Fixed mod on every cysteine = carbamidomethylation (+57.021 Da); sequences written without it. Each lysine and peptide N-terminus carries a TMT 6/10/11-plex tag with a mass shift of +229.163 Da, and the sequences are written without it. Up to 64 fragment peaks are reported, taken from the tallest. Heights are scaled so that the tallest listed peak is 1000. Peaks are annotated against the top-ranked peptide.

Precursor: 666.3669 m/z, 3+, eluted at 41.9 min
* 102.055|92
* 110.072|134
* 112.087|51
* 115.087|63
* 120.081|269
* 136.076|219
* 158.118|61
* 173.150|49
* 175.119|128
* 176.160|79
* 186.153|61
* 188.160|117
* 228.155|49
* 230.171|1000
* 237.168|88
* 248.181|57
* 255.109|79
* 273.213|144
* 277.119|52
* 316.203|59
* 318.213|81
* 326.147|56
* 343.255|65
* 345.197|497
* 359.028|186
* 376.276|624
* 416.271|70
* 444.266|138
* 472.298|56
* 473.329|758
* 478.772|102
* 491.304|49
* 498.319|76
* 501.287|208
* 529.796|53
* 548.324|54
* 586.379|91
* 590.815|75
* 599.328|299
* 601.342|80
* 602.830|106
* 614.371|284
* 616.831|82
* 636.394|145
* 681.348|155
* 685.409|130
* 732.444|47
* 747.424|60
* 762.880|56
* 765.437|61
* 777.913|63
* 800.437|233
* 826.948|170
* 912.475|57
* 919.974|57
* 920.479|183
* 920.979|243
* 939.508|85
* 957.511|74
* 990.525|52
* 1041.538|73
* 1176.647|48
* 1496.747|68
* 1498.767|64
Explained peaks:
230.171,cleaved tag
473.329,y2
376.276,y1
345.197,b1
599.328,y7^2+
614.371,b4
120.081,immonium F
800.437,b6
136.076,immonium Y
501.287,b3
826.948,y12^2+
681.348,b10^2+
636.394,y3
444.266,b2
685.409,b5
478.772,b7^2+
102.055,immonium E
586.379,a4
237.168,y2^2+
939.508,b7-NH3
616.831,b9^2+
590.815,y7-NH3^2+
1041.538,y6
416.271,a2
765.437,y4
747.424,y4-H2O
762.880,b11^2+
277.119,internal FE
112.087,immonium R-NH3
Plausible peptides:
1) DVGLADRFEEYPK | 99%
PTMs: only the fixed ones
Chemical formula: C85[13C]8H143N19[15N]2O27
Error: +5.9 ppm
Explained intensity: 68%
Bond coverage: 11 of 12
Source protein: N(6)-adenosine-methyltransferase non-catalytic subunit METTL14 (Mettl14, Q3UIK4)
Position in protein: 136-148
Protein's organism: Mus musculus

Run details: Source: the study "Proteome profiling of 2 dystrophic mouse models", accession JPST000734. Species: Mus musculus. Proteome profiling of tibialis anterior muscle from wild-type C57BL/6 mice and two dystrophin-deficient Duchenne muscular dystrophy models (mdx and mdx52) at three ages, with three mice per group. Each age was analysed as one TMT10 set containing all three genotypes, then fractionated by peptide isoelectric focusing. Conditions of this sample: strain: C57BL/6 background; material: tibialis anterior muscle; health: mixed: healthy and Duchenne muscular dystrophy models; time: 80 weeks of age; multiplexed genotypes: wild type, mdx, mdx52 (3 mice each); fraction: IEF fraction 34. Enzymatic digestion was performed using trypsin. Spectra from Q Exactive, fragmentation method HCD.